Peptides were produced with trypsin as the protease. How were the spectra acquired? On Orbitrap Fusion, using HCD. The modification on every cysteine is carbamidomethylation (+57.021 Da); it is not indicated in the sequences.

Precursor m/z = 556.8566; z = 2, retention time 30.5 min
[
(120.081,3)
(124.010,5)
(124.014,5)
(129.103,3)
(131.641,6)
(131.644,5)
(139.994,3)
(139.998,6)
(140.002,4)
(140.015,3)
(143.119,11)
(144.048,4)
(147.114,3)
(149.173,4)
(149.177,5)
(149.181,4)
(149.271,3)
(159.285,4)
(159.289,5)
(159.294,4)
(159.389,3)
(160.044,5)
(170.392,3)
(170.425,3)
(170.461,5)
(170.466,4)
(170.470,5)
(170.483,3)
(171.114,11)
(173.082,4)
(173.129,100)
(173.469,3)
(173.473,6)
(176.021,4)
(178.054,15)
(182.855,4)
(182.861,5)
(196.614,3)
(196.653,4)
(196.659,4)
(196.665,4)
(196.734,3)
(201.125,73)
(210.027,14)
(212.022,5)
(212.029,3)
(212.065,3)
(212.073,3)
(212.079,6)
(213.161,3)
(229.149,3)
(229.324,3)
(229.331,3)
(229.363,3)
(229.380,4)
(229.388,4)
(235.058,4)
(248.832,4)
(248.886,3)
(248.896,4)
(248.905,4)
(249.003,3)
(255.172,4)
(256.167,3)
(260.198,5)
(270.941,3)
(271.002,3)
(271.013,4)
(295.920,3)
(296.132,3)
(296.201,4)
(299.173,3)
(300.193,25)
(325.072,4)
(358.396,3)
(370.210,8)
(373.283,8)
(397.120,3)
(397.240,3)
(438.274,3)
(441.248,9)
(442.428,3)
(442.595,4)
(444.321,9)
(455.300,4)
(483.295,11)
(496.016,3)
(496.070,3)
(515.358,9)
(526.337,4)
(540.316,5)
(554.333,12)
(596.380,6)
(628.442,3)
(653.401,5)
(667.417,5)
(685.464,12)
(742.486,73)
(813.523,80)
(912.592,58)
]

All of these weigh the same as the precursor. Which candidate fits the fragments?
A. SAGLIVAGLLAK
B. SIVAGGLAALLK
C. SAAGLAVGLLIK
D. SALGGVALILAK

Answer: B
b and y ions matched in the spectrum: 2 for A, 12 for B, 3 for C and 3 for D.

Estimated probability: 99%
What each peak is: 129.103: y1-18 | 143.119: int VA-28 | 147.114: y1 | 171.114: int VA | 173.129: a2 | 201.125: b2 | 213.161: int IV | 256.167: int LAA | 260.198: y2 | 299.173: int AGGL | 300.193: b3 | 373.283: y3 | 444.321: y4 | 515.358: y5 | 628.442: y6 | 685.464: y7 | 742.486: y8 | 813.523: y9 | 912.592: y10